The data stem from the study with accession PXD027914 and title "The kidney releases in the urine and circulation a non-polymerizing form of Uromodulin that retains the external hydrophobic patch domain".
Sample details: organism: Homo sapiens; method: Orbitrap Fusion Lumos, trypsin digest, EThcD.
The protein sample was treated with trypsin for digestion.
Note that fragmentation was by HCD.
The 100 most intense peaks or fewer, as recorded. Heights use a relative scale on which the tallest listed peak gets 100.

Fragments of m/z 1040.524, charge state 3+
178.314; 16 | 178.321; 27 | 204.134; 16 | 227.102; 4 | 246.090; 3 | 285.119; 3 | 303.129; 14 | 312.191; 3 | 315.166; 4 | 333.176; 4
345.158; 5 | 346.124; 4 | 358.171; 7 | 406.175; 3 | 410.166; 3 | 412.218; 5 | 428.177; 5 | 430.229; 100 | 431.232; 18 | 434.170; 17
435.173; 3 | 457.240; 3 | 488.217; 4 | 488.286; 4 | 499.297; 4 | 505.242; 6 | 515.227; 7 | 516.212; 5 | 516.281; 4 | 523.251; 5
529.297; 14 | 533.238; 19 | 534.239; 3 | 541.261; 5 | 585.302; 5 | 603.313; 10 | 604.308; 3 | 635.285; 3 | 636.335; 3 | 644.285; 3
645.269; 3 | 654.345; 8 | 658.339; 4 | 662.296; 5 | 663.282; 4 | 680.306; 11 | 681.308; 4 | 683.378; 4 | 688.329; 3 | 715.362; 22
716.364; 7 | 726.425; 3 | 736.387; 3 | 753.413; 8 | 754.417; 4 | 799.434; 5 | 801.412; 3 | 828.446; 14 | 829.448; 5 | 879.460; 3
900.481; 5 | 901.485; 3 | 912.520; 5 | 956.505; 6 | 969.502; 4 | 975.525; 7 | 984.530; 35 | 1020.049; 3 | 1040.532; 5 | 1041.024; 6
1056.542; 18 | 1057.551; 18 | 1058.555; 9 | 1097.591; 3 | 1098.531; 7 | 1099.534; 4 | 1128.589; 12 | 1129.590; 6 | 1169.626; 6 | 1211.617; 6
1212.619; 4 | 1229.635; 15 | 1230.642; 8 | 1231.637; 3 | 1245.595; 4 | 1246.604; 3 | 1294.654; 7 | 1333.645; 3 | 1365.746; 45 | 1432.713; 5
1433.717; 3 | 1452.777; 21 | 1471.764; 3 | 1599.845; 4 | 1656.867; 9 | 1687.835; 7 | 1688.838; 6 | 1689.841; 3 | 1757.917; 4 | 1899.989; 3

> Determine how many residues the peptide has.
Residues: 29.

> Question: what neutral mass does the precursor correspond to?
It is 3118.550 Da, since (m/z − 1.00728) × 3 gives that value.

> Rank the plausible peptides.
STNMVFPDNTILVSEELTATQLGEVPEGK (confident)

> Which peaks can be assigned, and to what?
204.134 -> y2, 333.176 -> y3, 430.229 -> y4, 529.297 -> y5, 658.339 -> y6, 715.362 -> y7, 828.446 -> y8, 956.505 -> y9, 1128.589 -> y11, 1229.635 -> y12, 1471.764 -> y14, 736.387 -> y14^2, 1687.835 -> y16, 1899.989 -> y18, 303.129 -> b3, 434.170 -> b4, 533.238 -> b5, 680.306 -> b6, 1333.645 -> b12, 1432.713 -> b13, 315.166 -> y3-H2O, 412.218 -> y4-H2O, 1211.617 -> y12-H2O, 285.119 -> b3-H2O, 515.227 -> b5-H2O, 516.212 -> b5-NH3, 662.296 -> b6-H2O, 663.282 -> b6-NH3, 406.175 -> a4, 505.242 -> a5, 227.102 -> int. PE, 246.090 -> int. NM, 345.158 -> int. NMV, 346.124 -> int. SEE, 428.177 -> int. PDNT, 541.261 -> int. PDNTI, 654.345 -> int. PDNTIL, 431.232 -> y4 M+1, 435.173 -> b4 M+1, 534.239 -> b5 M+1, 681.308 -> b6 M+1, 716.364 -> y7 M+1, 829.448 -> y8 M+1, 1129.590 -> y11 M+1, 1212.619 -> y12-H2O M+1, 1230.642 -> y12 M+1, 1231.637 -> y12 M+2, 1433.717 -> b13 M+1, 1688.838 -> y16 M+1, 1689.841 -> y16 M+2

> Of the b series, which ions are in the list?
b3, b4, b5, b6, b12 and b13.

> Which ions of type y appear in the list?
y2, y3, y4, y5, y6, y7, y8, y9, y11, y12, y14, y16 and y18.

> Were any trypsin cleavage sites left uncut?
None.